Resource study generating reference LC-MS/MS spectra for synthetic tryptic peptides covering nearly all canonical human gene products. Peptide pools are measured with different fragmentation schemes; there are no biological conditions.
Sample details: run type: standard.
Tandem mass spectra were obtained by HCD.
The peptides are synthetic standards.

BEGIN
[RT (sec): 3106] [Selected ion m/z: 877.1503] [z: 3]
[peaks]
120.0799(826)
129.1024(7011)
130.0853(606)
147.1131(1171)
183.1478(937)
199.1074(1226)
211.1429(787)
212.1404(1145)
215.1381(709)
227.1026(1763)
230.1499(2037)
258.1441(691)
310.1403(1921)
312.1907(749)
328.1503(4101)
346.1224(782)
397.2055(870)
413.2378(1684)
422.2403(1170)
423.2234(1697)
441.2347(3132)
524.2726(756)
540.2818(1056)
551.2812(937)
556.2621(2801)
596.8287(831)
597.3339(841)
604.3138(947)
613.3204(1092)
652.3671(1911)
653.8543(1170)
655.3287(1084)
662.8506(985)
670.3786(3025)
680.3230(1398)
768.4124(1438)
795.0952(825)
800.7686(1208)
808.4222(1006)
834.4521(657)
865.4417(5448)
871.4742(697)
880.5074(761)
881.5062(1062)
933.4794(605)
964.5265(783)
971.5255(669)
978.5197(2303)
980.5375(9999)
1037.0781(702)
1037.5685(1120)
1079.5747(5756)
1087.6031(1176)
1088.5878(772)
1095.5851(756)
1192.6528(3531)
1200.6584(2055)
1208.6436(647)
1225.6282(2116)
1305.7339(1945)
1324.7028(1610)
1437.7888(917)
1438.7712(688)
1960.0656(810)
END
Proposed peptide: KTPETIPLTEDVLITLGKEEFQK
Estimated probability: 99%
Not ruled out: n/a
PTMs: none | Formula: C119H197N27O39 | Precursor error: +1.1 ppm | Matched intensity: 89% | Cleavages seen: 17 of 22 | Precursor neutral mass: 2628.429 Da | Order not shown by the fragments: P3-E4, P7-L8, T9-D11, F21-Q22
Labelled peaks: y1 (147.1131); y3 (422.2403); y4 (551.2812); y5 (680.3230); y6 (808.4222); y7 (865.4417); y8 (978.5197); y9 (1079.5747); y9 2+ (540.2818); y10 (1192.6528); y10 2+ (596.8287); y11 (1305.7339); y17 (1960.0656); y17 2+ (980.5375); y18 2+ (1037.0781); y19 2+ (1087.6031); y21 2+ (1200.6584); y21 3+ (800.7686); y22 3+ (834.4521); b2 (230.1499); b6 (670.3786); b8 (880.5074); b11 (1225.6282); b11 2+ (613.3204); b12 (1324.7028); b12 2+ (662.8506); b13 (1437.7888); y1-H2O (129.1024); y1-NH3 (130.0853); y2-NH3 (258.1441); y17-H2O 2+ (971.5255); b2-H2O (212.1404); b6-H2O (652.3671); b9-NH3 (964.5265); b11-H2O 2+ (604.3138); b12-H2O 2+ (653.8543); b20-H2O 2+ (1095.5851); p-NH3 3+ (871.4742); IP-CO internal (183.1478); TP internal (199.1074); IP internal (211.1429); TI internal (215.1381); PE internal (227.1026); TPE-H2O internal (310.1403); TIP internal (312.1907); TPE internal (328.1503); TED internal (346.1224); PETI internal (441.2347); PLTED internal (556.2621); PLTEDV internal (655.3287); Imm-F (120.0799); y10 2+ isotope (597.3339)